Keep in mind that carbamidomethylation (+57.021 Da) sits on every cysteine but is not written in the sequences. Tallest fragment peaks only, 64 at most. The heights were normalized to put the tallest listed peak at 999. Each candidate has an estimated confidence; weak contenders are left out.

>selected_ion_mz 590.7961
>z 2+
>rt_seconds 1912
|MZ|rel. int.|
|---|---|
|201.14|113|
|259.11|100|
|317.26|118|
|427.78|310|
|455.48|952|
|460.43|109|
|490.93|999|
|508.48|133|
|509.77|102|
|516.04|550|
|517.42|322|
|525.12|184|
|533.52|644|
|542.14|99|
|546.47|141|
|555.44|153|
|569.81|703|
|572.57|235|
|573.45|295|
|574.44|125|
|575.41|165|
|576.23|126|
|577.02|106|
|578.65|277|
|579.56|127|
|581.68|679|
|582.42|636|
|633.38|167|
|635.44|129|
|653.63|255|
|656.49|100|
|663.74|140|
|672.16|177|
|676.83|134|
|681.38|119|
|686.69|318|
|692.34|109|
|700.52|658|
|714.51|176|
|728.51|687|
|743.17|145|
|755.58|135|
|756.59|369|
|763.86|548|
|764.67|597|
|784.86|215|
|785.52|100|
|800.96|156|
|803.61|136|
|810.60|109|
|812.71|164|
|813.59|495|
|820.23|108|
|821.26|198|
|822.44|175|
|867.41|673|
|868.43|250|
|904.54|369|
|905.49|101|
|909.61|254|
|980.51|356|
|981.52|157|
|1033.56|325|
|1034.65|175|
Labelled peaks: 525.12: y4+, 681.38: y5+ +R, 867.41: y7+ +GE, 980.51: y8+ +I, 490.93: y8++, 201.14: b2+ +SL, 656.49: b6+, 803.61: b7+ +F, 904.54: b8+ +T, 1033.56: b9+ +E, 517.42: b9++, 259.11: y2-H2O+, 785.52: b7-H2O+, 581.68: prec-H2O++, 868.43: y7+ isotope, 905.49: b8+ isotope, 981.52: y8+ isotope, 1034.65: b9+ isotope
Top candidate: SLIGERFTEE
Reliability: firm
Lower-ranked matches: none
Theoretical neutral mass: 1179.5772 Da
Error: +0.4 ppm
From protein: Uncharacterized protein YkzF (ykzF, O31697)
Protein positions: 4-13
Precursor neutral mass: 1179.578 Da

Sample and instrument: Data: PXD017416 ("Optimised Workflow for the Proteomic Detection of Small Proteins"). The sample under study is from Bacillus subtilis subsp. subtilis str. 168. Recorded for this sample: strain: 168 trp+; material: cells (intracellular proteins); extract: Lys-C digest; method: LTQ Orbitrap Elite, CID. How were the ions fragmented? By CID. Fragments were measured at unit resolution, so match them within 0.5 m/z.